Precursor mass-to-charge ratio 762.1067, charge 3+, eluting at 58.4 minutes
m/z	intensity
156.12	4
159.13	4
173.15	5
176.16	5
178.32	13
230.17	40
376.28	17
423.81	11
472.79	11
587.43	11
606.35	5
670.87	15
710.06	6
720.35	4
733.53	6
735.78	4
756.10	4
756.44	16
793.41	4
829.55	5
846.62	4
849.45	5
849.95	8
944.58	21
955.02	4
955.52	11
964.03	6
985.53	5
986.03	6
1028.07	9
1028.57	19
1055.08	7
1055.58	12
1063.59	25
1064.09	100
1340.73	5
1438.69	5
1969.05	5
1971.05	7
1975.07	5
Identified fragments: 376.28 y1 +K(tmt), 733.53 y2 +K(tmt), 846.62 y3 +L, 423.81 y3(2+), 606.35 y6(2+) +C(mmts)SE, 1340.73 y7 +E, 670.87 y7(2+), 849.45 y10(2+) +LED, 587.43 b1 +(tmt)-K(tmt), 829.55 b3 +LE, 944.58 b4 +D, 472.79 b4(2+), 1438.69 b8, 955.02 b10(2+) +LK(tmt), 756.10 p-H2O(3+), 756.44 p-NH3(3+), 230.17 intact tag, 849.95 y10(2+)+i
Peptide: (tmt)-K(tmt)LEDEC(mmts)SELK(tmt)K(tmt), probability 0.99
Modifications: a TMT 6/10/11-plex tag on the N-terminus, a TMT 6/10/11-plex tag on K1, methylthio (MMTS) blocking on C6, a TMT 6/10/11-plex tag on K10 and a TMT 6/10/11-plex tag on K11
Chemical formula: C88[13C]16H178N18[15N]4O29S2
Calculated monoisotopic mass: 2283.2990 Da
Precursor mass error: -0.3 ppm
Explained intensity: 42%
Neutral mass: 2283.298 Da
Residues the ladder does not order: L2-E3, C6-E8

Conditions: Species of origin: Mus musculus. Recorded for this sample: strain: C57BL/6J; material: quadriceps muscle; extract: TiO2 phosphopeptide enrichment (acetyl-lysine flow-through); sex: female; mixed groups: young, aged, aged + Corylin, pooled reference. Enzyme: trypsin. What were the spectra measured on? Orbitrap Fusion Lumos.